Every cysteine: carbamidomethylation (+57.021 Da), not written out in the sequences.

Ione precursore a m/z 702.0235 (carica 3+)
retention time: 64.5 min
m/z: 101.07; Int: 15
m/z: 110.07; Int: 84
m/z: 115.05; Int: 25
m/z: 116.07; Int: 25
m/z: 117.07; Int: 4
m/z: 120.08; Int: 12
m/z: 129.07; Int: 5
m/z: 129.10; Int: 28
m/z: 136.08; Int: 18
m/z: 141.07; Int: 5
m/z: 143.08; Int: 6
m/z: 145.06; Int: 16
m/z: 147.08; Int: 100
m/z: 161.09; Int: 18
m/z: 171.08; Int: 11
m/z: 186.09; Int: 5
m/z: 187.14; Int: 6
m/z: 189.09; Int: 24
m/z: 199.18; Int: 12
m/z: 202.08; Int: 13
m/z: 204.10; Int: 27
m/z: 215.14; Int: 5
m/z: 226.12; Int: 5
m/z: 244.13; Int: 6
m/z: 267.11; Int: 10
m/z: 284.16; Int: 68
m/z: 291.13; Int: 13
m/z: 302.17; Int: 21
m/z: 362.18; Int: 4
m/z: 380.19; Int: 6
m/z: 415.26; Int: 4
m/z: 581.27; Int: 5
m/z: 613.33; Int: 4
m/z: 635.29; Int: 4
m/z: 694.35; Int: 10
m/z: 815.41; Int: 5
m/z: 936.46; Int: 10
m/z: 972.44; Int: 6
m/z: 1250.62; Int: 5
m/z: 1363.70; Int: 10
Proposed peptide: STLIDKYDLSNLHEIASGGA, 99%
Modifications: none; Elemental formula: C91H146N24O33; Calculated mass: 2103.0484 Da; Matched intensity: 79%; Backbone bonds with an ion: 10 of 19; Precursor neutral mass: 2103.049 Da; Residues whose order the peaks leave open: S1-T2, D5-D8, L9-N11, H13-E14, I15-A16, G19-A20
Ion assignments:
mz,ion
147.08,y2
204.10,y3
291.13,y4
189.09,b2
302.17,b3
415.26,b4
936.46,b8
1250.62,b11
1363.70,b12
815.41,b14(2+)
129.07,y2-H2O
186.09,y3-H2O
362.18,y8-H2O(2+)
171.08,b2-H2O
284.16,b3-H2O
161.09,a2
115.05,internal GG
117.07,internal SG-CO
145.06,internal SG
187.14,internal TL-CO
202.08,internal SN
215.14,internal TL
244.13,internal DK
267.11,internal HE
380.19,internal LHE
110.07,immonium H
136.08,immonium Y

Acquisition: The digestion used trypsin. The fragmentation method was HCD, and the measurements were made on Q Exactive.